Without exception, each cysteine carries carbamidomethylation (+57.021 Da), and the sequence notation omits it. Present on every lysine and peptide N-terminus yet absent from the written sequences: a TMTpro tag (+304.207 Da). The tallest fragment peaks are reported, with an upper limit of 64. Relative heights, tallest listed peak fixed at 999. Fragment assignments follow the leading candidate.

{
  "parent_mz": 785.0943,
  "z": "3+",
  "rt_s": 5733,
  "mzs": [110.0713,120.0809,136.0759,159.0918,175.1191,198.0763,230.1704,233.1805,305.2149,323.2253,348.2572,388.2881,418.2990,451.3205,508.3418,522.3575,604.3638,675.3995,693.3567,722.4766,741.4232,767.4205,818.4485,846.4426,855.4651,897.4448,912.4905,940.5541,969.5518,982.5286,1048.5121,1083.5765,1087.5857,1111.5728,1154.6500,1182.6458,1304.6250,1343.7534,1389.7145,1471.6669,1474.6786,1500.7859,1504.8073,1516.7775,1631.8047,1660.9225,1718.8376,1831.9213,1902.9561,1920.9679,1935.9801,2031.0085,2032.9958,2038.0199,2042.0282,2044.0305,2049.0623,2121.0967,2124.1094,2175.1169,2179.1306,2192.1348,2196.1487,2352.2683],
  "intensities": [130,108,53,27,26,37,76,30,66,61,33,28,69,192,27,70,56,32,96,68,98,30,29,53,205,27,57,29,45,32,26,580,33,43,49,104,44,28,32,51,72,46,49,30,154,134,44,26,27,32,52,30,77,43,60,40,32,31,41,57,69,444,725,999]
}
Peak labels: no assignments
Matches: not identified

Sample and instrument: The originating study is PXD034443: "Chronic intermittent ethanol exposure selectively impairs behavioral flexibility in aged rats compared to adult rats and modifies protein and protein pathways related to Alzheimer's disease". Organism(s): Rattus norvegicus. Sample details: material: hippocampus; time: young adult (8 weeks old at start); tmt mix: ethanol gavage and water gavage rats; fraction: 10. The sample was digested using trypsin. Spectrometer: Q Exactive HF.